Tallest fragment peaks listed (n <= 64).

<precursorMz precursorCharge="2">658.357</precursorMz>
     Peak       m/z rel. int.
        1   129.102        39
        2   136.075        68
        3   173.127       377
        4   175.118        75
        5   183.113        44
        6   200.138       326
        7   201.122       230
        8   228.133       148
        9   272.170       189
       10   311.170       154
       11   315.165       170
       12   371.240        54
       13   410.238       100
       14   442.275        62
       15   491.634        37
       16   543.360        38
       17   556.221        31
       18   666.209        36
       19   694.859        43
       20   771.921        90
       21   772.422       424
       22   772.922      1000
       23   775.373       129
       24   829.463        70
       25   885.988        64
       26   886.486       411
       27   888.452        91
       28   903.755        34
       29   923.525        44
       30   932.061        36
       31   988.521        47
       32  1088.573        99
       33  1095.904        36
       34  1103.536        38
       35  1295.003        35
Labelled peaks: y1 +R = 175.118 | y2 +P = 272.170 | y3 +V = 371.240 | y4 +A = 442.275 | y7 +AM[Oxidation]D = 775.373 | y8 +L = 888.452 | y10 +TV = 1088.573 | b2 +NI = 228.133 | y9-64 = 923.525 | b3-18 = 311.170 | b4-18 = 410.238 | a2 = 200.138
Best match: NITVLAM[Oxidation]DAVPR - 99%
Explained intensity: 30%
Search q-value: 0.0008
Observed mass: 1314.699 Da

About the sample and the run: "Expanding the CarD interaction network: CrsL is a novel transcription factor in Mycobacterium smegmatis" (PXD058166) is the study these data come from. The sample analysed here came from Mycolicibacterium smegmatis. Conditions of this sample: material: cells; genotype: wild type (untagged); time: stationary phase (24 h); medium: Middlebrook 7H9 with 0.2% glycerol and 0.05% Tween 80; extract: anti-FLAG immunoprecipitation eluate. Enzyme: trypsin. Instrument: Orbitrap Fusion Lumos, HCD.